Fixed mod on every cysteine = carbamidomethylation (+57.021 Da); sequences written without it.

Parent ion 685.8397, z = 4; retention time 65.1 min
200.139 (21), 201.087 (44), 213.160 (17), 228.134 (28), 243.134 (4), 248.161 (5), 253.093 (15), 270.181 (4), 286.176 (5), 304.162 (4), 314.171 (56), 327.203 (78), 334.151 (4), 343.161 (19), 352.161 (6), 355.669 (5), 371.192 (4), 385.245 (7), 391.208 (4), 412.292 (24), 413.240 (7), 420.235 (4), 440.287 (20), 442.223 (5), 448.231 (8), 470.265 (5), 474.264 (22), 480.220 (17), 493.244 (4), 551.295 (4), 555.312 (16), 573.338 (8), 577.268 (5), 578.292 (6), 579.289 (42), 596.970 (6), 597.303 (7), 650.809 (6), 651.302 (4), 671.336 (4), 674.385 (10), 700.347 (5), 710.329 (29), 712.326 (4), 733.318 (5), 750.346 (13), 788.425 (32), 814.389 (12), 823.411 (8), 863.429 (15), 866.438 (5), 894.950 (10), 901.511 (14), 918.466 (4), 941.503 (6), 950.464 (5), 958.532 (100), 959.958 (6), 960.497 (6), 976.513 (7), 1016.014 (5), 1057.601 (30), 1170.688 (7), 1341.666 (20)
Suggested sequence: HDVQVMIEGPGHVPMHLIQENMTK 99%
Calculated monoisotopic mass: 2739.3295 Da
Share of listed intensity explained: 41%
Bond coverage: 16 of 23
Protein's organism: Myxococcus xanthus
Precursor neutral mass: 2739.330 Da
Residues whose order the peaks leave open: H1-D2, P10-H12, P14-M15, Q19-E20, N21-M22, T23-K24
Ions assigned: y2 (248.161) | y4 (493.244) | y6 (750.346) | y7 (863.429) | y8 (976.513) | y11 (1341.666) | y11^2 (671.336) | y15^2 (866.438) | y16^2 (894.950) | y16^3 (596.970) | y18^2 (1016.014) | b2 (253.093) | b3 (352.161) | b4 (480.220) | b5 (579.289) | b6 (710.329) | b6^2 (355.669) | b7 (823.411) | b12^2 (650.809) | b13^2 (700.347) | b15^2 (814.389) | y6-NH3 (733.318) | y17-H2O^2 (950.464) | b3-H2O (334.151) | a5 (551.295) | internal-VQV (327.203) | internal-DVQ (343.161) | internal-IQE (371.192) | internal-PGHV (391.208) | y16^3 iso1 (597.303)
Likely co-fragmented peptide: AELVGLNTVGLER (2+, m/z 685.89): b2 (201.087) | y2 (304.162) | b3 (314.171) | b4 (413.240) | y4 (474.264) | y5 (573.338) | y6 (674.385) | y7 (788.425) | y8 (901.511) | y9 (958.532) | y10 (1057.601) | y11 (1170.688)

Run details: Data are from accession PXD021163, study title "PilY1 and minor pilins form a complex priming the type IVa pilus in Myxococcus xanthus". Taxon: Myxococcus xanthus DK 1622. Proteins were digested with trypsin. Data were collected on Q Exactive.